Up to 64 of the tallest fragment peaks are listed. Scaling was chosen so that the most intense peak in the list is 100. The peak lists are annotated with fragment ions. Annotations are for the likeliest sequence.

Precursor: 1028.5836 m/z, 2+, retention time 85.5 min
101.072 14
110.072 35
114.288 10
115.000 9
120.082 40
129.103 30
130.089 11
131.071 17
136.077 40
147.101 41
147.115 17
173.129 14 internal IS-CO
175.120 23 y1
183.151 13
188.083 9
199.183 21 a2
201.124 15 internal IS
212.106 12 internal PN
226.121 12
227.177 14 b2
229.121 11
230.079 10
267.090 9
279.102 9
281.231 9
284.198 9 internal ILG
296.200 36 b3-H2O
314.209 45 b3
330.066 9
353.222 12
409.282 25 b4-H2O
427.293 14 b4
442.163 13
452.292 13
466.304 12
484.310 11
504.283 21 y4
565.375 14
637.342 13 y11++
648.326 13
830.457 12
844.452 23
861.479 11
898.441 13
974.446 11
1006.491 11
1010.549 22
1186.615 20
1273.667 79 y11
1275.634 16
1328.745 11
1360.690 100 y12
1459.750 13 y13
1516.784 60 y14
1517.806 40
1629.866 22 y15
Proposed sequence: IISILGVSPNMTNLVSIER, probability 99%
Elemental formula: C90H158N24O28S
Precursor error: +6.2 ppm
From protein: Mitochondrial RNA-splicing protein MRS1 (MRS1, P07266)
Protein positions: 132-150
Neutral mass: 2055.153 Da

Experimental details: The sample material stems from Saccharomyces cerevisiae. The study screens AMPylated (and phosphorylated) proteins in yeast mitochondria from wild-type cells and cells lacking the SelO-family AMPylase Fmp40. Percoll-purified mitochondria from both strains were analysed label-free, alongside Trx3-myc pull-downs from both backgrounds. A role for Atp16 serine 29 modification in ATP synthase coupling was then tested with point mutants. Sample conditions: material: mitochondria; genotype: fmp40 deletion; method: Orbitrap Exploris 480, DDA positive mode. The sample was digested using trypsin. Fragment ions were generated by HCD.